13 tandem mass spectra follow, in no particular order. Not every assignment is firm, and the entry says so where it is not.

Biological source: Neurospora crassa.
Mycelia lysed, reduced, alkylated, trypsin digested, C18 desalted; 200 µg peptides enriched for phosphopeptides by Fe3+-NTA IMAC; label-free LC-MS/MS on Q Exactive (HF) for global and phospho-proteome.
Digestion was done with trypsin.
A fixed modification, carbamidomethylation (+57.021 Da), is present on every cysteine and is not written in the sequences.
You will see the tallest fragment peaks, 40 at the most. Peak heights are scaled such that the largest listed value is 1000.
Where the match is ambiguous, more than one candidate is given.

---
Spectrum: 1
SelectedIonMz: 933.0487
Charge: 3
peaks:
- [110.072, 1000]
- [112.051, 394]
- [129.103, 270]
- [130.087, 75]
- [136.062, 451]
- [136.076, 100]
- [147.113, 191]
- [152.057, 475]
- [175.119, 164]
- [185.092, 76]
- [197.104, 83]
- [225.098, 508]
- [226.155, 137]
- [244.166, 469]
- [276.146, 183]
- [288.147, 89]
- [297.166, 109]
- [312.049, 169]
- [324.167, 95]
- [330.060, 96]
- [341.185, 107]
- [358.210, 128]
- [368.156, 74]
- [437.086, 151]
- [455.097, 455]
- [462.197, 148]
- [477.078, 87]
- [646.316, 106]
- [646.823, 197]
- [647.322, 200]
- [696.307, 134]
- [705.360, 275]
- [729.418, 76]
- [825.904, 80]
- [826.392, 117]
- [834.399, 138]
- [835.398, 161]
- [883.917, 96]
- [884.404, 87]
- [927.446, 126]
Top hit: HSVT[Phospho]APSRTSNGYDS[Phospho]ANGEPSYNPK at M+1
Probability correct: 15%
Alternatives: HSVT[Phospho]APS[Phospho]RTSNGYDSANGEPSYNPK at M+1 - 10%; HSVTAPS[Phospho]RTSNGYDS[Phospho]ANGEPSYNPK at M+1 - 10%; HSVT[Phospho]APSRTSNGY[Phospho]DSANGEPSYNPK at M+1 - 10%
These differ only in where the modification sits.
Matched peaks under the best match: 110.072 (H immonium) | 129.103 (y_1-H2O) | 130.087 (y_1-NH3) | 136.076 (Y immonium) | 147.113 (y_1) | 185.092 (int PS) | 197.104 (a_2) | 225.098 (b_2) | 226.155 (y_2-H2O) | 244.166 (y_2) | 288.147 (b_6-H3PO4²⁺) | 324.167 (b_3) | 341.185 (y_3-NH3) | 358.210 (y_3) | 462.197 (int PSYN) | 705.360 (y_6) | 834.399 (y_7) | 835.398 (y_7 M+1)

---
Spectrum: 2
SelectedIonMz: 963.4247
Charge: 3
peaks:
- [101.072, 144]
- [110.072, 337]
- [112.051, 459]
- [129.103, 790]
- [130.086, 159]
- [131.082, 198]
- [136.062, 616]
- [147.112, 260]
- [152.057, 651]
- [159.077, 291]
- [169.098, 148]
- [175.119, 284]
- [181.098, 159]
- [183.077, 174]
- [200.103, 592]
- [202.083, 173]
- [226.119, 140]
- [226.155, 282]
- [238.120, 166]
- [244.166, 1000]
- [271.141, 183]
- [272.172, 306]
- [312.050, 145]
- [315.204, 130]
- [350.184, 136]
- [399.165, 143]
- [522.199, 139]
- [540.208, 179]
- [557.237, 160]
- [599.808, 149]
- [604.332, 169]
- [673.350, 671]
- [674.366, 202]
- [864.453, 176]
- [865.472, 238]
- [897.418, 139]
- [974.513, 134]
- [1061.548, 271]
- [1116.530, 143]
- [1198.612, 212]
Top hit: SASNNT[Phospho]PGNNYSSSNIHSSTLPSSSAPK at M+2
Probability correct: 65%
Alternatives: SAS[Phospho]NNTPGNNYSSSNIHSSTLPSSSAPK at M+2 - 15%
These differ only in where the modification sits.
Matched peaks under the best match: 110.072 (H immonium) | 129.103 (y_1-H2O) | 130.086 (y_1-NH3) | 131.082 (a_2) | 147.112 (y_1) | 159.077 (b_2) | 226.155 (y_2-H2O) | 244.166 (y_2) | 315.204 (y_3) | 557.237 (b_6-H3PO4) | 599.808 (y_12²⁺) | 673.350 (y_7) | 974.513 (y_10) | 1061.548 (y_11) | 1116.530 (y_22²⁺) | 1198.612 (y_12)

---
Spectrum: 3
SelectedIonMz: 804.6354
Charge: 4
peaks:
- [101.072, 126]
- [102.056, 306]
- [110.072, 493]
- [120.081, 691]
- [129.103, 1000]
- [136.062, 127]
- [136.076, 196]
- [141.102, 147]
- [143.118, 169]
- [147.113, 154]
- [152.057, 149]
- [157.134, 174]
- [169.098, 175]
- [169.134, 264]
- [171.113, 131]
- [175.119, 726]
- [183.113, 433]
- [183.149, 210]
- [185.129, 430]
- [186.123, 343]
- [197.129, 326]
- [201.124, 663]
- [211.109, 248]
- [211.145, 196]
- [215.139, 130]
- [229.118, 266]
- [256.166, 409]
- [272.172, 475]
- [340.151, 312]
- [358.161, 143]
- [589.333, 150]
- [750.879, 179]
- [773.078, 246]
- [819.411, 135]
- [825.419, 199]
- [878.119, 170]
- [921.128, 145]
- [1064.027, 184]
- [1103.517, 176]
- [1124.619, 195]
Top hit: EVELDAFGKPVVSDEPATKS[Phospho]EQMDEVKR at M+2
Probability correct: 55%
Alternatives: EVELDAFGKPVVSDEPAT[Phospho]KSEQMDEVKR at M+2 - 5%
These differ only in where the modification sits.
Matched peaks under the best match: 101.072 (Q immonium) | 102.056 (a_1) | 120.081 (F immonium) | 175.119 (y_1) | 201.124 (a_2) | 211.109 (b_2-H2O) | 229.118 (b_2) | 340.151 (b_3-H2O) | 358.161 (b_3) | 750.879 (y_13-H3PO4²⁺) | 1064.027 (y_19-H3PO4²⁺) | 1103.517 (y_9-H3PO4)

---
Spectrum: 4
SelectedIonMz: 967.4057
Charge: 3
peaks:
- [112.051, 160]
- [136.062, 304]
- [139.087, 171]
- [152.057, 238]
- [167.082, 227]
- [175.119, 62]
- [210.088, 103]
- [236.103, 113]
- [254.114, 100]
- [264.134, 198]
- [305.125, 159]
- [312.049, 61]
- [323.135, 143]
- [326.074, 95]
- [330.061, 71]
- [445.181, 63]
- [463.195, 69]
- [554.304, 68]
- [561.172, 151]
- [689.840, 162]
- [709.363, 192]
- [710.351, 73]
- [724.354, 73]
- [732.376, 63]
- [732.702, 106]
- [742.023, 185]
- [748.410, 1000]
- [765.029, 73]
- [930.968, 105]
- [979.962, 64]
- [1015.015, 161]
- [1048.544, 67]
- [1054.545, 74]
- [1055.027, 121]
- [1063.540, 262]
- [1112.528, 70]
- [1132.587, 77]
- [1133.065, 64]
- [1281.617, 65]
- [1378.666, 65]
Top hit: ASS[Phospho]PSS[Phospho]PPAGGSTGVSSARPSS[Phospho]PPPPGGAR
Probability correct: 20%
Alternatives: AS[Phospho]SPSS[Phospho]PPAGGSTGVSSARPSS[Phospho]PPPPGGAR - 5%
These differ only in where the modification sits.
Matched peaks under the best match: 175.119 (y_1) | 326.074 (b_3) | 554.304 (y_6) | 748.410 (y_8) | 930.968 (y_21-H3PO4²⁺) | 979.962 (y_21²⁺) | 1015.015 (y_23-H3PO4²⁺) | 1063.540 (y_24-H3PO4²⁺) | 1112.528 (y_24²⁺)

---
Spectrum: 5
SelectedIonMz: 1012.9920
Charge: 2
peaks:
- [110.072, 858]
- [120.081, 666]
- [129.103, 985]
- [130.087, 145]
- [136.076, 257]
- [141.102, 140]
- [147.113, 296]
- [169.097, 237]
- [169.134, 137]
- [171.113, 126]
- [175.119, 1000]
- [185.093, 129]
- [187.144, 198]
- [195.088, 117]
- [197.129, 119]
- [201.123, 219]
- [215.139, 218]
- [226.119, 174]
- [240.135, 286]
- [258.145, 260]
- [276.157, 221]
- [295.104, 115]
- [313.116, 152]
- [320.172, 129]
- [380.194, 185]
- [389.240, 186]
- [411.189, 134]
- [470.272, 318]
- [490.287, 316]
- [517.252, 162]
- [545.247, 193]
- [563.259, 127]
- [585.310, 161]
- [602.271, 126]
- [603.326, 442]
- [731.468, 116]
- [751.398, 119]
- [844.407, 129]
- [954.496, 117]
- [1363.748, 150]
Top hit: ENS[Phospho]LHGLEAFDKLTLEK at M+1
Probability correct: 90%
Alternatives: -
Modifications: phosphorylation on S3
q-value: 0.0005
Protein's organism: Neurospora crassa
Matched peaks: 110.072 (H immonium) | 120.081 (F immonium) | 129.103 (y_1-H2O) | 130.087 (y_1-NH3) | 147.113 (y_1) | 258.145 (y_2-H2O) | 276.157 (y_2) | 313.116 (b_3-H3PO4) | 389.240 (y_3) | 490.287 (y_4) | 563.259 (b_5-H3PO4) | 731.468 (y_6) | 1363.748 (y_12)

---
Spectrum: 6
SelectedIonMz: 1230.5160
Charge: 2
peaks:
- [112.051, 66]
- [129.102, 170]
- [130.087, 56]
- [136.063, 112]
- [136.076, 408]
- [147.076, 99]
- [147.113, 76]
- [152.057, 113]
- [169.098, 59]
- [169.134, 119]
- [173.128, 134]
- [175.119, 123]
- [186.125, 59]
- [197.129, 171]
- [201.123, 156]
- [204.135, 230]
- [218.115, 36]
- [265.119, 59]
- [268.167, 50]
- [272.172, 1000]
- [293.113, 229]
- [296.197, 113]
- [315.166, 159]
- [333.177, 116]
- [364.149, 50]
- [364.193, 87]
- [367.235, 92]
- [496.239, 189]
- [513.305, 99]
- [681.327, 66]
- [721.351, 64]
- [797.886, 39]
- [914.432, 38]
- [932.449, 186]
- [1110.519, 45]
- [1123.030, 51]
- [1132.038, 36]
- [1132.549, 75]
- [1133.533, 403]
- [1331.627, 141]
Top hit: SLYEASPGGERTT[Phospho]PNGS[Phospho]VYEGK at M+1
Probability correct: 65%
Alternatives: SLYEASPGGERT[Phospho]TPNGS[Phospho]VYEGK at M+1 - 15%; SLYEAS[Phospho]PGGERTTPNGS[Phospho]VYEGK at M+1 - 10%
These differ only in where the modification sits.
Protein's organism: Neurospora crassa
Matched peaks under the best match: 129.102 (y_1-H2O) | 130.087 (y_1-NH3) | 136.076 (Y immonium) | 147.113 (y_1) | 173.128 (a_2) | 186.125 (y_2-H2O) | 201.123 (b_2) | 204.135 (y_2) | 315.166 (y_3-H2O) | 333.177 (y_3) | 364.149 (int YEA) | 364.193 (b_3) | 496.239 (y_4) | 721.351 (y_7-H3PO4) | 932.449 (y_9-H3PO4) | 1331.627 (b_13-H3PO4)

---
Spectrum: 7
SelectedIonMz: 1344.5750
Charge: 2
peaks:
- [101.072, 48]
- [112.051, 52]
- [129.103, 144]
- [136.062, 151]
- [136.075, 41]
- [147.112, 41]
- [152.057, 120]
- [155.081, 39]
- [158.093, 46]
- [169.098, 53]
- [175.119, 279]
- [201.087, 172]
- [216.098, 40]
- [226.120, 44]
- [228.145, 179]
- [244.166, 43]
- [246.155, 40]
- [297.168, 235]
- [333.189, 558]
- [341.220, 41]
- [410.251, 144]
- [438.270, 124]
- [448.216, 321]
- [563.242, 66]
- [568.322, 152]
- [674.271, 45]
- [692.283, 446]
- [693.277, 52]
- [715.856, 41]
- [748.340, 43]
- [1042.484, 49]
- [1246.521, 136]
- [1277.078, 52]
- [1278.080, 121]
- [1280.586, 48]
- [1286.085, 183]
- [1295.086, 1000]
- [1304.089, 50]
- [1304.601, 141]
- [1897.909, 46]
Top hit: RAS[Phospho]LSTNNSELAEENAIDEDDSAR at M+1
Probability correct: 85%
Alternatives: -
Modifications: phosphorylation on S3
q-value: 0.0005
Protein's organism: Neurospora crassa
Matched peaks: 158.093 (y_1-NH3) | 175.119 (y_1) | 201.087 (int AE) | 216.098 (int TN) | 228.145 (b_2) | 246.155 (y_2) | 297.168 (b_3-H3PO4) | 333.189 (y_3) | 410.251 (b_4-H3PO4) | 448.216 (y_4) | 563.242 (y_5) | 674.271 (y_6-H2O) | 692.283 (y_6) | 1042.484 (b_10-H3PO4) | 1295.086 (precursor-H3PO4²⁺) | 1897.909 (b_18-H3PO4)

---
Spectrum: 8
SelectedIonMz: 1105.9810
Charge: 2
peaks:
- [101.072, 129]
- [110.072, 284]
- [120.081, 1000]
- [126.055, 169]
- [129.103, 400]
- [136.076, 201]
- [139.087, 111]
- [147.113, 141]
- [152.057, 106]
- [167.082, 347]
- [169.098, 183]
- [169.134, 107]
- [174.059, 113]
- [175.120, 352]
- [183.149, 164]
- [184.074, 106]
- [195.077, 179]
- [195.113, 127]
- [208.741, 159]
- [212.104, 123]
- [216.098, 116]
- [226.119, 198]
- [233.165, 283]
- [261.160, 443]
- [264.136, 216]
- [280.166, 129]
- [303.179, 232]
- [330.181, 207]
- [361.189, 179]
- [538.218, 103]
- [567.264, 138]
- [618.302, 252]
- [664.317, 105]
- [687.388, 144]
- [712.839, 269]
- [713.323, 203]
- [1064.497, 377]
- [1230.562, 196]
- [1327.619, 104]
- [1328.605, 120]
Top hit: LFFIS[Phospho]PPPS[Phospho]PPHDWEQR at M+1
Probability correct: 99%
Alternatives: -
Modifications: phosphorylation on S5 and phosphorylation on S9
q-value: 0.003
Protein's organism: Neurospora crassa
Matched peaks: 101.072 (Q immonium) | 110.072 (H immonium) | 120.081 (F immonium) | 175.120 (y_1) | 195.113 (int PP) | 233.165 (a_2) | 261.160 (b_2) | 303.179 (y_2) | 567.264 (y_9-H3PO4²⁺) | 618.302 (y_4) | 664.317 (y_11-H3PO4²⁺) | 687.388 (b_6-H3PO4) | 712.839 (y_12-H3PO4²⁺) | 1064.497 (y_8) | 1230.562 (y_10-H3PO4) | 1327.619 (y_11-H3PO4)

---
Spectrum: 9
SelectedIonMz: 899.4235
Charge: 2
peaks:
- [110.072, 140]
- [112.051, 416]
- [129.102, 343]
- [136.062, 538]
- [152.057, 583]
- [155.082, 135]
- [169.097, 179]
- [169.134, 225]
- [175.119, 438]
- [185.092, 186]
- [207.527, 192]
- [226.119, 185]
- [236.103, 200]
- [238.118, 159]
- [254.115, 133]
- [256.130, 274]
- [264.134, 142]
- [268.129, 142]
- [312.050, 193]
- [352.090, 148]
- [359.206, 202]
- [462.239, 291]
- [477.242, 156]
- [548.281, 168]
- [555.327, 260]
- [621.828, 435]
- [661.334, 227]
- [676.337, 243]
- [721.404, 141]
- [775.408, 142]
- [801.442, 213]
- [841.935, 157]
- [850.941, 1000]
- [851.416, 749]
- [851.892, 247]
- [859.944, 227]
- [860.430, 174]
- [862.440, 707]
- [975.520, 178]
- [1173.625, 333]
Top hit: ATTPSS[Phospho]PTISVQASTNR
Probability correct: 80%
Alternatives: ATT[Phospho]PSSPTISVQASTNR - 5%; ATTPS[Phospho]SPTISVQASTNR - 5%
These differ only in where the modification sits.
Protein's organism: Neurospora crassa
Matched peaks under the best match: 155.082 (b_2-H2O) | 175.119 (y_1) | 256.130 (b_3-H2O) | 352.090 (int PSS[Phospho]) | 477.242 (y_4) | 548.281 (y_5) | 621.828 (y_12-H3PO4²⁺) | 676.337 (y_6) | 775.408 (y_7) | 862.440 (y_8) | 975.520 (y_9) | 1173.625 (y_11)

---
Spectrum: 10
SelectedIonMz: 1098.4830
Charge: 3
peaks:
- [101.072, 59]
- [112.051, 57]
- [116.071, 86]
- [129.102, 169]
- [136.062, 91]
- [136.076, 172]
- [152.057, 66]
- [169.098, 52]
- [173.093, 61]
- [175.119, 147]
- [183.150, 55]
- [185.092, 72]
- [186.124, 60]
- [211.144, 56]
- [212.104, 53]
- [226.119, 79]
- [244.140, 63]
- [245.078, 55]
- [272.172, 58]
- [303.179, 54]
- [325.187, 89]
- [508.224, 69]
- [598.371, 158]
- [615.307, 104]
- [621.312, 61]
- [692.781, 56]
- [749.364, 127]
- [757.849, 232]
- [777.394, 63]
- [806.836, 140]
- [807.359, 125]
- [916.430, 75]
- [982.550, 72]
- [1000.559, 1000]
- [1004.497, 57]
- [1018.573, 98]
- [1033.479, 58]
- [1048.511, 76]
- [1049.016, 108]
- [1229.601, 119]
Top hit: NQQHIQPDEGYSEDPLNPQANSSCLKS[Phospho]R at M+1
Probability correct: 65%
Alternatives: NQQHIQPDEGYSEDPLNPQANSS[Phospho]CLKSR at M+1 - 15%; NQQHIQPDEGYSEDPLNPQANS[Phospho]SCLKSR at M+1 - 10%
These differ only in where the modification sits.
Protein's organism: Neurospora crassa
Matched peaks under the best match: 101.072 (Q immonium) | 136.076 (Y immonium) | 175.119 (y_1) | 244.140 (y_2-H3PO4) | 325.187 (int PLN) | 508.224 (b_4) | 615.307 (y_11-H3PO4²⁺) | 621.312 (b_5) | 749.364 (b_6) | 777.394 (y_14-H3PO4²⁺) | 1004.497 (y_9-H3PO4) | 1229.601 (y_11-H3PO4)

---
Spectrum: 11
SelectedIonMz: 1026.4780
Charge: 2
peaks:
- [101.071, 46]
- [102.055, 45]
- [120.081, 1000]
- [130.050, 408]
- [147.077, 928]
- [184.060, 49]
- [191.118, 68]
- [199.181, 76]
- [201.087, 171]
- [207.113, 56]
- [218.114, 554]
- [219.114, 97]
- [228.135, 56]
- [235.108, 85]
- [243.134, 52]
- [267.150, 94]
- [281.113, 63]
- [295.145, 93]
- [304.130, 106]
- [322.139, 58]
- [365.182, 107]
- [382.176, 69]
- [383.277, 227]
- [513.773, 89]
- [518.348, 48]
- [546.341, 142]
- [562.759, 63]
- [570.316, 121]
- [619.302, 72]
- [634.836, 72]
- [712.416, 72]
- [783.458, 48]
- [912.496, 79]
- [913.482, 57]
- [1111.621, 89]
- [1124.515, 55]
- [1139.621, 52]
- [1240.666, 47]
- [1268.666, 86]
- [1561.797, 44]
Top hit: LIRYPS[Phospho]AENLESSFFAQ
Probability correct: 99%
Alternatives: -
Modifications: phosphorylation on S6
Precursor error: +0.6 ppm
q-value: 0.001
Protein's organism: Neurospora crassa
Matched peaks: 101.071 (Q immonium) | 102.055 (E immonium) | 120.081 (F immonium) | 130.050 (y_1-NH3) | 147.077 (y_1) | 191.118 (int FA-CO) | 199.181 (a_2) | 201.087 (y_2-NH3) | 207.113 (int SF-CO) | 218.114 (y_2) | 219.114 (int FA) | 228.135 (int NL) | 235.108 (int SF) | 243.134 (int LE) | 267.150 (int FF-CO) | 295.145 (int FF) | 304.130 (int SSF-H2O) | 322.139 (int SSF) | 365.182 (y_3) | 382.176 (int SFF) | 383.277 (b_3) | 513.773 (b_9-H3PO4²⁺) | 518.348 (a_4) | 546.341 (b_4) | 562.759 (b_9²⁺) | 570.316 (b_10-H3PO4²⁺) | 619.302 (b_10²⁺) | 634.836 (b_11-H3PO4²⁺) | 712.416 (b_6-H3PO4) | 783.458 (b_7-H3PO4) | 912.496 (b_8-H3PO4) | 1124.515 (b_9) | 1139.621 (b_10-H3PO4) | 1268.666 (b_11-H3PO4)

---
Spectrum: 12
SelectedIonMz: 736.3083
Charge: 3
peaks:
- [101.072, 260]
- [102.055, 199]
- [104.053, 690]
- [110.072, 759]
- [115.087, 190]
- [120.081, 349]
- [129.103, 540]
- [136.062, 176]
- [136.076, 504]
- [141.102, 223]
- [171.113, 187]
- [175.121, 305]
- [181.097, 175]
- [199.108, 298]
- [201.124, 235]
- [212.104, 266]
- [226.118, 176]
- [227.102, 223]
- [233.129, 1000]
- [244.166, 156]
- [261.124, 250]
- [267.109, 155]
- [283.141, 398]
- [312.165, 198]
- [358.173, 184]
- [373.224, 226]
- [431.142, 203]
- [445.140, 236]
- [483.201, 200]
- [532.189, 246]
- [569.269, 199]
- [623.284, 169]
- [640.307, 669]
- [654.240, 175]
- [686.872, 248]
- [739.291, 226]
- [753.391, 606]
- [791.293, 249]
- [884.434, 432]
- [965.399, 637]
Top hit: KNDPNAIMPYPES[Phospho]NDEHVG
Probability correct: 90%
Alternatives: -
Modifications: phosphorylation on S13
Precursor error: -0.3 ppm
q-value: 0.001
Protein's organism: Neurospora crassa
Matched peaks: 102.055 (E immonium) | 104.053 (M immonium) | 110.072 (H immonium) | 136.076 (Y immonium) | 199.108 (int PE-CO) | 212.104 (y_4-H2O²⁺) | 226.118 (b_2-NH3) | 227.102 (int PE) | 233.129 (int PY-CO) | 261.124 (int PY) | 267.109 (int EH) | 283.141 (int PNA) | 312.165 (y_3) | 358.173 (b_3) | 483.201 (y_9-H3PO4²⁺) | 532.189 (y_9²⁺) | 569.269 (b_5) | 623.284 (b_6-NH3) | 640.307 (b_6) | 753.391 (b_7) | 884.434 (b_8) | 965.399 (y_9-H3PO4)

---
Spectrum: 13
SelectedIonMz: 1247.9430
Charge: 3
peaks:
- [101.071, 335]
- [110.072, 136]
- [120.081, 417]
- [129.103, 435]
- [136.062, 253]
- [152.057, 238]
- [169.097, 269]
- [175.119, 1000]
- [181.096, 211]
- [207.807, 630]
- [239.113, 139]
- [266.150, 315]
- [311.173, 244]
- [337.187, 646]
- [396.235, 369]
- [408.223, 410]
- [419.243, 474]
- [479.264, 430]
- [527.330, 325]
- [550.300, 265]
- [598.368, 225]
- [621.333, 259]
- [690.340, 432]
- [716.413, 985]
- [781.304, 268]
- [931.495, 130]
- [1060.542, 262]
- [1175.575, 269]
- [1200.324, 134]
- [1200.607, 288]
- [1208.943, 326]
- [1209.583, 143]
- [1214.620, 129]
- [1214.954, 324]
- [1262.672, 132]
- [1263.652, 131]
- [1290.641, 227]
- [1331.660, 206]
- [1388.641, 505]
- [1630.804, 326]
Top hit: LSQQTTHTQQQIQAQGQSYSRPTST[Phospho]LYAPIAAR at M+2
Probability correct: 15%
Alternatives: LSQQTTHTQQQIQAQGQSYSRPTS[Phospho]TLYAPIAAR at M+2 - 10%; LSQQTTHTQQQIQAQGQSYS[Phospho]RPTSTLYAPIAAR at M+2 - 10%; LSQQTTHTQQQIQAQGQS[Phospho]YSRPTSTLYAPIAAR at M+2 - 10%
These differ only in where the modification sits.
Matched peaks under the best match: 101.071 (Q immonium) | 110.072 (H immonium) | 175.119 (y_1) | 311.173 (b_3-H2O) | 527.330 (y_5) | 598.368 (y_6) | 1060.542 (y_20-H3PO4²⁺) | 1200.607 (b_21²⁺) | 1209.583 (y_32³⁺) | 1214.620 (precursor-H3PO4³⁺) | 1214.954 (precursor-H3PO4³⁺ M+1) | 1290.641 (b_23-H2O²⁺)